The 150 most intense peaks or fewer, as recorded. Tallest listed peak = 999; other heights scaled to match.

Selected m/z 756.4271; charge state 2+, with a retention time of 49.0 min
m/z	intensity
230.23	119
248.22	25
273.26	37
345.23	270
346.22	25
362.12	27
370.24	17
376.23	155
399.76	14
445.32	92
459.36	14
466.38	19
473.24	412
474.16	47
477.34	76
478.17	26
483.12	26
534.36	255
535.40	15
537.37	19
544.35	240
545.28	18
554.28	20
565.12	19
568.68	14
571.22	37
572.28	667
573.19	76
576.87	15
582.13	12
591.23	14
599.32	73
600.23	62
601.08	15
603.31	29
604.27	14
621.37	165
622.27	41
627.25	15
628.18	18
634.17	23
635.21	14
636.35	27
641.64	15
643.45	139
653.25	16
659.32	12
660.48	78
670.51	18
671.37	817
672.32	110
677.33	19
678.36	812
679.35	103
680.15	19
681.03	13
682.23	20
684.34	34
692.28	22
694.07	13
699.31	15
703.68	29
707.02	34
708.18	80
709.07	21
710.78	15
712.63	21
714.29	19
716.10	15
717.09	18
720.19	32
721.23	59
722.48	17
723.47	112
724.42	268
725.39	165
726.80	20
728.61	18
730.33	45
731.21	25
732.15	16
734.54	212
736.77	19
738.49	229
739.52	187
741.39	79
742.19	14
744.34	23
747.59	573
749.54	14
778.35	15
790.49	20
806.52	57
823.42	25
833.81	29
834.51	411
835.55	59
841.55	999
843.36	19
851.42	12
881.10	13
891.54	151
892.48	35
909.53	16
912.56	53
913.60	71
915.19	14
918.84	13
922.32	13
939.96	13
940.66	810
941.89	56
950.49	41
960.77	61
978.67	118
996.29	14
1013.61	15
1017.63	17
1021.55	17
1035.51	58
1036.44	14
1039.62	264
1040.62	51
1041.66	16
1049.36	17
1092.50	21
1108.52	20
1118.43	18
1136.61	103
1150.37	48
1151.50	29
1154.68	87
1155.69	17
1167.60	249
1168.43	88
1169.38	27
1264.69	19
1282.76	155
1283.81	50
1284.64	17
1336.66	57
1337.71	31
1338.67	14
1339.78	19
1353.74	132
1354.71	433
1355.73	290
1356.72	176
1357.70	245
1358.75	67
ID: [TMT6plex]-DQVVYGSGTK[TMT6plex] - 99%
Modified residues: a TMT 6/10/11-plex tag on the N-terminus and a TMT 6/10/11-plex tag on K10; Molecular formula: C61[13C]8H112N14[15N]2O21; Monoisotopic mass: 1510.8397 Da; Mass error: -0.0 ppm; Explained intensity: 61%; Bond coverage: 9 of 9; Protein's organism: Homo sapiens; Order not shown by the fragments: none
Identified fragments: [(841.55, "y6"), (671.37, "b4"), (678.36, "y5"), (940.66, "y7"), (572.28, "b3"), (747.59, "parent-H2O^2+"), (473.24, "b2"), (834.51, "b5"), (345.23, "b1"), (1039.62, "y8"), (534.36, "y3"), (1167.60, "y9"), (544.35, "a3"), (621.37, "y4"), (376.23, "y1"), (891.54, "b6"), (643.45, "a4"), (672.32, "b4 M+1"), (1136.61, "b9"), (679.35, "y5 M+1"), (445.32, "a2"), (1168.43, "y9 M+1"), (660.48, "y5-H2O"), (477.34, "y2"), (573.19, "b3 M+1"), (835.55, "b5 M+1"), (1035.51, "b8"), (1040.62, "y8 M+1"), (474.16, "b2 M+1"), (950.49, "a7"), (622.27, "y4 M+1"), (892.48, "b6 M+1"), (603.31, "y4-H2O"), (478.17, "y2 M+1"), (823.42, "y6-H2O"), (554.28, "b3-H2O"), (535.40, "y3 M+1"), (604.27, "y4-H2O M+1"), (1036.44, "b8 M+1")]

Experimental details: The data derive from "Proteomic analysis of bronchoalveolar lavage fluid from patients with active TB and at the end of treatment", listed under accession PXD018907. Sample organism: Homo sapiens. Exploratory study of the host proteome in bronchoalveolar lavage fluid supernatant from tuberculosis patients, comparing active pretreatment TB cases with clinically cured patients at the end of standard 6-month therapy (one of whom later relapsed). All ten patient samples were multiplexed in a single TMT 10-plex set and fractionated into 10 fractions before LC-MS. Experimental condition: material: bronchoalveolar lavage fluid supernatant; mixed groups: active TB pretreatment and end of treatment in one TMT set; extract: albumin and IgG depleted, C18 StageTip fractionated peptides; fraction: fraction 4. Cleaved with trypsin. Fragmentation by CID; spectra measured on Orbitrap Fusion Lumos. Expect fragment mass errors of up to 0.5 m/z.